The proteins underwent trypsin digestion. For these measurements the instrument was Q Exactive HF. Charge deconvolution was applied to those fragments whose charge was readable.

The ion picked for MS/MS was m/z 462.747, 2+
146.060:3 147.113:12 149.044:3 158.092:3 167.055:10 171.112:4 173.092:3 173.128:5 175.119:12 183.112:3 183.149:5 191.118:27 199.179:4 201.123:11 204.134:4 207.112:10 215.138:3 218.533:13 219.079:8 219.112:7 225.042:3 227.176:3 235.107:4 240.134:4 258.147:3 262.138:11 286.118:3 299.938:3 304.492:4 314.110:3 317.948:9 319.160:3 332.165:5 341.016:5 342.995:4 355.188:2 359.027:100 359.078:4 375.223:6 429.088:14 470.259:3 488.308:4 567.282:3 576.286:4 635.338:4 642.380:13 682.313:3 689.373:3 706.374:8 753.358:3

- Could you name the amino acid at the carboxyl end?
  Residue: lysine (K).

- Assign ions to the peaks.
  [(147.113, "y1"), (191.118, "a2"), (219.112, "b2"), (262.138, "y2"), (332.165, "AM(ox)I internal"), (375.223, "y3"), (488.308, "y4"), (635.338, "y5"), (642.380, "y6-64"), (706.374, "y6")]

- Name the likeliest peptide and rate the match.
  AFAM(ox)IIDK
Reliability: near certain, 99%

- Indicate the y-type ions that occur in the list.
  y1, y2, y3, y4, y5 and y6.

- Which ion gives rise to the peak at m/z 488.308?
  m/z 488.308 is due to y4, that is, the last 4 residues (IIDK), charge 1+.